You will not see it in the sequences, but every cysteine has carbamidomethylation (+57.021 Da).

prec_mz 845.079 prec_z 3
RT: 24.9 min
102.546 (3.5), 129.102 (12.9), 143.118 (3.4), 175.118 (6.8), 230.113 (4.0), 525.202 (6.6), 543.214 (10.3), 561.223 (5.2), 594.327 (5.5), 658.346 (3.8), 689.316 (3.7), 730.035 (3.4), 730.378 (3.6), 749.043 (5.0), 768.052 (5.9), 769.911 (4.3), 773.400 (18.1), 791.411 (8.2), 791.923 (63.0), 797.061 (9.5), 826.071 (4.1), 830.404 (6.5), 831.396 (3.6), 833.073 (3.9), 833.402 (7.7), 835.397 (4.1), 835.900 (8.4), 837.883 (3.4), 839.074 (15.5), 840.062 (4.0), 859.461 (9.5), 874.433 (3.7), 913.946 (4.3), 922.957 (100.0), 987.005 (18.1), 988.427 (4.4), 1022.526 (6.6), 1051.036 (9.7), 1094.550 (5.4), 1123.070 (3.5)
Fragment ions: {"y1 +R": 175.118, "y8": 859.461, "y11^2+ +TAR": 594.327, "y15^2+": 773.400, "y17^2+ +SD": 874.433, "y18^2+ +P": 922.957, "y19^2+ +K": 987.005, "y20^2+ +A": 1022.526, "y21^2+ +G": 1051.036, "y22^2+ +S": 1094.550, "y23^2+ +G": 1123.070, "y24^3+ +G": 768.052, "y25^3+ +S": 797.061, "y26^3+ +S": 826.071, "b8": 561.223, "b9 +K": 689.316, "b12 +PSD": 988.427, "b19^2+": 837.883, "y18-18^2+": 913.946, "b8-18": 543.214, "prec-18^3+": 839.074, "internal AAS": 230.113}
Best candidate: GSSGGSGAKPSDAASETARPATSTLNR 90%
PTMs: none
Chemical formula: C100H169N35O42
Calculated monoisotopic mass: 2532.2164 Da
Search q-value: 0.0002
Source protein: Eukaryotic translation initiation factor 4 gamma 1 (EIF4G1, F6QYF7)
Residues: 1101-1127

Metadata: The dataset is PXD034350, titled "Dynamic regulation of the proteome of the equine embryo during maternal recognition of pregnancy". Taxonomy: Equus caballus. The sample: material: embryo (conceptus). Enzyme used for proteolysis: trypsin. The measurements used Q Exactive HF as the mass spectrometer and HCD for fragmentation.